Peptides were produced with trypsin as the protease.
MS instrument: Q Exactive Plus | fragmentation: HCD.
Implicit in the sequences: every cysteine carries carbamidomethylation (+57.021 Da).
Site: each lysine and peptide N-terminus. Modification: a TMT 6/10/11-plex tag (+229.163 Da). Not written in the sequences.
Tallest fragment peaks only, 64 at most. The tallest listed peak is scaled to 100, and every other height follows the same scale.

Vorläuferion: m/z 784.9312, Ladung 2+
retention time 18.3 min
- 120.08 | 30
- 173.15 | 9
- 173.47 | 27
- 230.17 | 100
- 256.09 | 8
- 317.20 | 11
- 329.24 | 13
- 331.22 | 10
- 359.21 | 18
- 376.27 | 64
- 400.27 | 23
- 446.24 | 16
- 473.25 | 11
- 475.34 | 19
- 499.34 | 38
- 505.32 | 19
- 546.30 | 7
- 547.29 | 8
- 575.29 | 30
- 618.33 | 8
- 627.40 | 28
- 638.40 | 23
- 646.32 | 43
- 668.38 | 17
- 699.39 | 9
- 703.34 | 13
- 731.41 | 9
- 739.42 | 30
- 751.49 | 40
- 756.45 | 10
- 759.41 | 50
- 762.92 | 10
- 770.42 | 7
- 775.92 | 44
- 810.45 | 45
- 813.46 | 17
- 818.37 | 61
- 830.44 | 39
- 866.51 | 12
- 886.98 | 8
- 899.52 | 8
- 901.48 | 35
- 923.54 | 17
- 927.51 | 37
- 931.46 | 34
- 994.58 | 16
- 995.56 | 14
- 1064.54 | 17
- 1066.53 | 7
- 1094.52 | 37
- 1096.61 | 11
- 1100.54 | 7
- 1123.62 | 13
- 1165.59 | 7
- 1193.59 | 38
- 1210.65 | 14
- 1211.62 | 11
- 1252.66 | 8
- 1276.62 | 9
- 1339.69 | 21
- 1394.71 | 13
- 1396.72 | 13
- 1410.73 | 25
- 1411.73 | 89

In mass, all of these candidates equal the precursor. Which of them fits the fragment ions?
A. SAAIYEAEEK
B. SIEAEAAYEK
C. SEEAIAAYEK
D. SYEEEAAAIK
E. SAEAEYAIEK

Which one? C, SEEAIAAYEK. Matched ions (b and y): 6 for A, 12 for B, 18 for C, 4 for D and 6 for E.

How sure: almost certain, 99%
Annotated peaks: 230.17: tag ion, 317.20: b_1, 376.27: y_1, 446.24: b_2, 505.32: y_2, 547.29: a_3, 575.29: b_3, 618.33: a_4, 646.32: b_4, 668.38: y_3, 731.41: a_5, 739.42: y_4, 759.41: b_5, 775.92: prec-18^2, 810.45: y_5, 830.44: b_6, 901.48: b_7, 923.54: y_6, 994.58: y_7, 1064.54: b_8, 1123.62: y_8, 1165.59: a_9, 1193.59: b_9, 1252.66: y_9